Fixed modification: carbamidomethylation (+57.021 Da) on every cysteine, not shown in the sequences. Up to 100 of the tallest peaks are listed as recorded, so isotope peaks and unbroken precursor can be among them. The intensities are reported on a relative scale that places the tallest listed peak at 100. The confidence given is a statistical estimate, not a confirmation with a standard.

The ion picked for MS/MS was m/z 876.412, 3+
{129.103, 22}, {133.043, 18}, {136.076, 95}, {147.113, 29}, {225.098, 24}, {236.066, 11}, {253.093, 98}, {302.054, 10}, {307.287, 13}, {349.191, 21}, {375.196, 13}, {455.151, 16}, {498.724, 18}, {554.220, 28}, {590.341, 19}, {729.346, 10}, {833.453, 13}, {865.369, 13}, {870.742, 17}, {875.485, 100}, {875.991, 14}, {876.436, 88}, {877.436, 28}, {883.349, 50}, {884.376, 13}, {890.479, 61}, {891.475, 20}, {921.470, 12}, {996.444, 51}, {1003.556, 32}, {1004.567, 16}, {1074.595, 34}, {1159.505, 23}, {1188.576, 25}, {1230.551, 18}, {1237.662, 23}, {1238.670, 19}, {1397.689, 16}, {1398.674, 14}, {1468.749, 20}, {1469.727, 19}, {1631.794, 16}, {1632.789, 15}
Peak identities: 147.113 [y1+], 349.191 [y3+], 590.341 [y5+], 833.453 [y7+], 890.479 [y8+], 1003.556 [y9+], 1074.595 [y10+], 1237.662 [y11+], 1397.689 [y12+], 1468.749 [y13+], 1631.794 [y14+], 253.093 [b2+], 455.151 [b4+], 554.220 [b5+], 883.349 [b8+], 996.444 [b9+], 498.724 [b9++], 1159.505 [b10+], 1230.551 [b11+], 129.103 [y1-H2O+], 225.098 [a2+], 870.742 [precursor-NH3+++], 133.043 [Imm-C(cam)], 136.076 [Imm-Y], 891.475 [y8+ iso1], 1004.567 [y9+ iso1], 1238.670 [y11+ iso1], 1632.789 [y14+ iso1]
Match: DHSDVSNQLYACYAIGKDLQAMK
Confidence in the match: very high, 99%
Elemental formula: C112H175N31O38S2; Monoisotopic mass: 2626.2156 Da; Precursor neutral mass: 2626.214 Da; Stretches of unproven order: D1-H2, S3-D4, S6-Q8, K17-D18, L19-Q20, A21-M22

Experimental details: Proteolytic enzyme: trypsin. Mass spectrometer used: Q Exactive HF.